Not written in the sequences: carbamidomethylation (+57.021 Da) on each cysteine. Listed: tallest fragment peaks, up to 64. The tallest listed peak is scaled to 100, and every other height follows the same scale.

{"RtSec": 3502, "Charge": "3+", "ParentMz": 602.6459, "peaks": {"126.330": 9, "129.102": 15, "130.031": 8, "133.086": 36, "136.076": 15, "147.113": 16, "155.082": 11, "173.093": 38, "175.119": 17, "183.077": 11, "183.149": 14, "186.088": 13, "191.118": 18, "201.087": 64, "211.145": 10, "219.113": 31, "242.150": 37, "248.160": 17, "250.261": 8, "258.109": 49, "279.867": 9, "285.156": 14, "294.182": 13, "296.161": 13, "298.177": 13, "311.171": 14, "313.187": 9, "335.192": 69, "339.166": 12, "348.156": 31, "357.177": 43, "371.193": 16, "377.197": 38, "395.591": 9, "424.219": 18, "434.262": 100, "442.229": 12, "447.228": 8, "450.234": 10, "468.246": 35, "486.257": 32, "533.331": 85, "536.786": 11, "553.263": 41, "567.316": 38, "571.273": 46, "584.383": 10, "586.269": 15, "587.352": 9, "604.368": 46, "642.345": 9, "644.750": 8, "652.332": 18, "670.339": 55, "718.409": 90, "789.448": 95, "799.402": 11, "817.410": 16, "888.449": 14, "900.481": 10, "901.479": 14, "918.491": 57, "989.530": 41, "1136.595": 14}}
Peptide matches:
1. EALQEVFAEANAVVSTK 0.99
Modifications: none
Intensity explained: 78%
Backbone bonds with an ion: 14 of 16
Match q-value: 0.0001
Taxon: Synechocystis sp.
Matched peaks: 129.102: y1-H2O; 147.113: y1; 173.093: a2; 183.077: b2-H2O; 186.088: AN internal; 191.118: FA-CO internal; 201.087: b2; 219.113: FA internal; 242.150: LQ internal; 248.160: y2; 258.109: QE internal; 285.156: NAV internal; 296.161: b3-H2O; 313.187: ALQ internal; 335.192: y3; 339.166: QEV-H2O internal; 348.156: FAE internal; 357.177: QEV internal; 371.193: LQE internal; 424.219: b4-H2O; 434.262: y4; 442.229: b4; 447.228: EVFA internal; 486.257: y10-H2O 2+; 533.331: y5; 553.263: b5-H2O; 571.273: b5; 604.368: y6; 642.345: a6; 652.332: b6-H2O; 670.339: b6; 718.409: y7; 789.448: y8; 799.402: b7-H2O; 817.410: b7; 888.449: b8; 900.481: y9-H2O; 918.491: y9; 989.530: y10; 1136.595: y11

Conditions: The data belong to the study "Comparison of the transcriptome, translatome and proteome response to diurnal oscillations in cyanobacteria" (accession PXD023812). The biological material was derived from Synechocystis sp. PCC 6803 substr. GT-I. The sample: strain: PCC 6803 substrain GT-I; material: cells; medium: BG-11; setting: turbidostat photobioreactor, artificial day-night light regime, 7% CO2. Enzyme used for proteolysis: trypsin. Spectra were recorded on Q Exactive HF using HCD fragmentation.